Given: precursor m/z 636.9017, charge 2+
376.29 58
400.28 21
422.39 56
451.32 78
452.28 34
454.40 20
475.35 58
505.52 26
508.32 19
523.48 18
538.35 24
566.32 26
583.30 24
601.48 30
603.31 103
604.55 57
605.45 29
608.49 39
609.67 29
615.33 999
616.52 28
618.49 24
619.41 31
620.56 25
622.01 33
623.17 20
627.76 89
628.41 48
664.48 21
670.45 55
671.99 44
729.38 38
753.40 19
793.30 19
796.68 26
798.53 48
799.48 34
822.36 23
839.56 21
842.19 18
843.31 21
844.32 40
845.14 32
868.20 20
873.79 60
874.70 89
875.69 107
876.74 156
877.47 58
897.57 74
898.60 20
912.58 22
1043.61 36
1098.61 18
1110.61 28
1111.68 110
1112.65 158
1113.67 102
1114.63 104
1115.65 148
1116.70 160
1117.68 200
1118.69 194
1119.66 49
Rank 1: (tmtpro)-AVQPVLVSR
Conf.: 0.90
Monoisotopic mass: 1271.7886 Da
Error: +0.2 ppm
Matched intensity: 12%
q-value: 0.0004
From protein: Lysophosphatidylcholine acyltransferase 2 (LPCAT2, Q7L5N7)
Location: 181-189
Neutral mass: 1271.789 Da
Residues the ladder does not order: P4-L6, V7-S8
Ions assigned: 603.31 is b3, 627.76 is precursor-H2O++, 897.57 is y8, 376.29 is b1, 475.35 is b2, 670.45 is y6, 798.53 is y7, 912.58 is b6, 898.60 is y8 M+1, 1098.61 is b8

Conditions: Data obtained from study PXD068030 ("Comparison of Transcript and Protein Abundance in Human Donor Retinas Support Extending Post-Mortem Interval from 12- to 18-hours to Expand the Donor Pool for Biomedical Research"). organism=Homo sapiens. Digestion was done with trypsin. The measurements used Orbitrap Eclipse as the mass spectrometer and CID for fragmentation. Fragment masses are of low resolution, good to about 0.5 m/z.